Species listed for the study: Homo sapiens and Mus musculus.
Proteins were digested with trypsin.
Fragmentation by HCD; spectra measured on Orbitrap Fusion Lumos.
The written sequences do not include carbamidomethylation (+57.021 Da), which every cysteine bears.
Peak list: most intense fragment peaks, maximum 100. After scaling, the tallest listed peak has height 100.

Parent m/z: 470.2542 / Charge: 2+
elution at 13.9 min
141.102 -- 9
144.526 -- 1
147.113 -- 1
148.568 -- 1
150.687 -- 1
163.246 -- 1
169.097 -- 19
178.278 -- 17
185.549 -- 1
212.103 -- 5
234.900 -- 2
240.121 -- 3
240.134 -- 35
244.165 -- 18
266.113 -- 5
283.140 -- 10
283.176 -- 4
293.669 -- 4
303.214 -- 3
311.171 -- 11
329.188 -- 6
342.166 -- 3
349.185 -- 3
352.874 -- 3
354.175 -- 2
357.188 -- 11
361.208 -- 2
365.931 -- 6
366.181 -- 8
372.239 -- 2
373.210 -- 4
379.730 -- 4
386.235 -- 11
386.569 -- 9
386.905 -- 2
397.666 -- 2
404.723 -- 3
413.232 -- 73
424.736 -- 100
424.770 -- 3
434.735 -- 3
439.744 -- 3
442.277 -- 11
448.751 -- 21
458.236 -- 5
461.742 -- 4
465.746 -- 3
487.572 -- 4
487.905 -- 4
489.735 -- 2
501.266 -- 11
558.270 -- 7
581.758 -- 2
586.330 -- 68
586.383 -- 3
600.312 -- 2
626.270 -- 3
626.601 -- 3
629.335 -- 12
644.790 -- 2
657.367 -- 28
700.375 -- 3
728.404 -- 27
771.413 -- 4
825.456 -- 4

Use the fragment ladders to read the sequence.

Precursor: m/z 470.2542; charge: 2+; neutral mass: 938.494 Da.

y series read C-terminus first; origin at water plus a proton (19.018):
y1 147.113: +128.095 = K
y2 303.214: +156.101 = R
y ion 586.330: +283.116 = a mass that would fit P + W
y ion 657.367: +71.037 = A
y ion 728.404: +71.037 = A
y ion 825.456: +97.052 = P
Step from the last y ion to MH+: 114.05 = maybe N, or G + G

Start at 1.007 (a proton) and follow the b series from the N-terminus:
b2 212.103: +211.096 = a mass that would fit N + P
b3 283.140: +71.037 = A
b4 354.175: +71.035 = A

The steps fix [114.05 Da]PAA[283.116 Da]RK, where a mass stands for residues that they leave open.

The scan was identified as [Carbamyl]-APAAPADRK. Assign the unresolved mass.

- [Carbamyl]-A: calculated 114.043, observed 114.05
- PAD: calculated 283.117, observed 283.116
Calculated mass 938.493 Da; observed 938.494 Da.

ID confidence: probable
Annotated peaks:
- 147.113: y1
- 303.214: y2
- 586.330: y5
- 293.669: y5++
- 657.367: y6
- 329.188: y6++
- 728.404: y7
- 825.456: y8
- 413.232: y8++
- 212.103: b2
- 283.140: b3
- 354.175: b4
- 404.723: y8-NH3++
- 461.742: precursor-NH3++
- 240.134: int(PAA)
- 311.171: int(AAPA)